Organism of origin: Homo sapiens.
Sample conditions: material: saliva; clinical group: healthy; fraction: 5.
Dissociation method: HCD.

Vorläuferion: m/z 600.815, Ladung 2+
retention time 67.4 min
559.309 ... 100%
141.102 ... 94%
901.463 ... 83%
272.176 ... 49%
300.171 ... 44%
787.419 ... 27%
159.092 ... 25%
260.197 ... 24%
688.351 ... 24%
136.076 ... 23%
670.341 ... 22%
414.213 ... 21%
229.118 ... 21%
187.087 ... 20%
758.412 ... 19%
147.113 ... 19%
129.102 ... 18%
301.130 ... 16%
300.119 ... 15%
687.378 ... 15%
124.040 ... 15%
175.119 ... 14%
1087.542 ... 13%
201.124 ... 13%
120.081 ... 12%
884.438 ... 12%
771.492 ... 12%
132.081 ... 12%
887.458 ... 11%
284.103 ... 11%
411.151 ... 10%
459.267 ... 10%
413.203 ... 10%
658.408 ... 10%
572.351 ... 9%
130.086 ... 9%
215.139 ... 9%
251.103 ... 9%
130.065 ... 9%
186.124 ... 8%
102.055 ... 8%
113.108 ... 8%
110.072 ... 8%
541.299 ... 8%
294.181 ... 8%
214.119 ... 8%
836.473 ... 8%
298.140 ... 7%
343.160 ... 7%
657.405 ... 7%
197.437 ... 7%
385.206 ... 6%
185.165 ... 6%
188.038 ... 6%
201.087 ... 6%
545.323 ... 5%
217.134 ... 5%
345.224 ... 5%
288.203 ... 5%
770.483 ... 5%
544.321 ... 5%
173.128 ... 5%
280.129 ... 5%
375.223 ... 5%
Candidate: IWNVEPSDLK
Probability correct: 99%
Molecular formula: C55H85N13O17
Monoisotopic mass: 1199.6186 Da
Backbone bonds with an ion: 8 of 9
From protein: Glycogen phosphorylase, liver form (PYGL, P06737)
Location: 825-834
Observed mass: 1199.615 Da
Stretches of unproven order: P6-S7
Interpreted peaks: 102.06 imm. E | 129.10 y1-H2O | 130.09 y1-NH3 | 147.11 y1 | 159.09 imm. W | 186.12 internal NV-CO | 201.12 internal VE-CO | 214.12 internal NV | 229.12 internal VE | 260.20 y2 | 272.18 a2 | 300.12 internal PSD | 300.17 b2 | 301.13 internal WN | 343.16 internal NVE | 375.22 y3 | 385.21 y7-H2O^2 | 413.20 internal VEPS | 414.21 b3 | 541.30 y5-H2O | 559.31 y5 | 670.34 y6-H2O | 688.35 y6 | 787.42 y7 | 884.44 y8-NH3 | 901.46 y8 | 1087.54 y9